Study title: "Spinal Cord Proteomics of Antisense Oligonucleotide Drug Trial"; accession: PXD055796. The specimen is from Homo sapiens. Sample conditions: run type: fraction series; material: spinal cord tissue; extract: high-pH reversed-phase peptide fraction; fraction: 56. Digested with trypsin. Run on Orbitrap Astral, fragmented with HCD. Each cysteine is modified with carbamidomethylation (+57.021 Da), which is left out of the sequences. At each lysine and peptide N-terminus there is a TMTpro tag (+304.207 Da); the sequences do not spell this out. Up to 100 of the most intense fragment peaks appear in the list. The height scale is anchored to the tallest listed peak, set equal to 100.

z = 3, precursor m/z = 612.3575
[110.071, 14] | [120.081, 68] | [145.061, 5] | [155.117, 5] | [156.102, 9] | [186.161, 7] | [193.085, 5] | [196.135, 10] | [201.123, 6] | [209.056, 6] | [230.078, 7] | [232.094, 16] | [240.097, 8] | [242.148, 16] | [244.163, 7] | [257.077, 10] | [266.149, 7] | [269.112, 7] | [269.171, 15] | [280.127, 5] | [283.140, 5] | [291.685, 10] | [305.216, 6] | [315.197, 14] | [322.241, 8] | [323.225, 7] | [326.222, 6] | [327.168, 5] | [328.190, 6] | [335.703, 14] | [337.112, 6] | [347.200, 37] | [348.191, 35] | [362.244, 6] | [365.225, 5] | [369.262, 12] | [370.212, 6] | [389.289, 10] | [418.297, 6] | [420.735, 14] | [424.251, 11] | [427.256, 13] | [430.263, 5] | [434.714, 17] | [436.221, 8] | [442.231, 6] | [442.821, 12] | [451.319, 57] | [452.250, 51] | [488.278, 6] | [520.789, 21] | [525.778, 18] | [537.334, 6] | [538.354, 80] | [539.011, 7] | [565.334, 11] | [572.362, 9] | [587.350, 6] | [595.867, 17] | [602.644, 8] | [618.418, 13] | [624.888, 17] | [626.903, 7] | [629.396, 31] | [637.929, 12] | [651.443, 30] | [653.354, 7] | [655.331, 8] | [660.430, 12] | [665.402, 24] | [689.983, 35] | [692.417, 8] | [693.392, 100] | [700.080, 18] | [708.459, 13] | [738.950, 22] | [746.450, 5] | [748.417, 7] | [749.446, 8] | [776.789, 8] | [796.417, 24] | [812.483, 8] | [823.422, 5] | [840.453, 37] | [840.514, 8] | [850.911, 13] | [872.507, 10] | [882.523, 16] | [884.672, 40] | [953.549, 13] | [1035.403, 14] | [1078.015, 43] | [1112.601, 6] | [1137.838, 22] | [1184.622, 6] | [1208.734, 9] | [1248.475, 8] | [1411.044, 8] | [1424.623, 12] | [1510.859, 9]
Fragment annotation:
ion	m/z
y1 +K	451.319
y2 +S	538.354
y3 +L	651.443
y3++	326.222
y4 +G	708.459
y6 +SS	882.523
y10++	692.417
b1 +M(ox)	452.250
b2 +L	565.334
b3 +Q	693.392
b4 +F	840.453
b5 +I	953.549
b8 +SSG	1184.622
b3-CH4SO	629.396
b4-NH3	823.422
a1	424.251
a2	537.334
a3	665.402
SSG internal	232.094
FIS internal	348.191
Imm-F	120.081
whole tag	305.216
Best hit: M(ox)LQFISSGLSK - 99%
Modifications: oxidation on M1 | Molecular formula: C70[13C]14H141N15[15N]4O23S | Theoretical neutral mass: 1834.0520 Da | Precursor mass error: -0.7 ppm | Backbone bonds with an ion: 9 of 10 | Protein match: Aconitate hydratase, mitochondrial (ACO2, Q99798) | Residues: 107-117 | Organism: Homo sapiens | Observed mass: 1834.051 Da | Termini: one end was not made by the enzyme